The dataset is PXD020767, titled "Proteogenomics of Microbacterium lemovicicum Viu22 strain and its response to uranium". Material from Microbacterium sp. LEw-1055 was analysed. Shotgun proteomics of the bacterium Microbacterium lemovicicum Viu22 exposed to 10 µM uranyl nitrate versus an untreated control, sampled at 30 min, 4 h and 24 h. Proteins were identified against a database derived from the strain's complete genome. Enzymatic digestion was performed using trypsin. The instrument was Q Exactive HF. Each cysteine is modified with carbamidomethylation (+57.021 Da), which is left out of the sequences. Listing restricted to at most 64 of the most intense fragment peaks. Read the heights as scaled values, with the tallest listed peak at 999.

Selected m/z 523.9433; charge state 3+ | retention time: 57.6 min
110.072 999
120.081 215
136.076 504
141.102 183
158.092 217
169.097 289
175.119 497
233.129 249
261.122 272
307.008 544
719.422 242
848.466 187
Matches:
1) APYVPGHEFAGVVAR - 90%
Modified residues: none | Elemental formula: C73H108N20O19 | Cleavages seen: 4 of 14 | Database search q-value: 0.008 | Observed mass: 1568.808 Da | Residues the ladder does not order: A1-P2, Y3-H7, F9-A14
What each peak is: 110.07 -> imm(H), 120.08 -> imm(F), 136.08 -> imm(Y), 141.10 -> a2, 158.09 -> y1-NH3, 169.10 -> b2, 175.12 -> y1, 233.13 -> internal PY-CO, 261.12 -> internal PY, 719.42 -> y7, 848.47 -> y8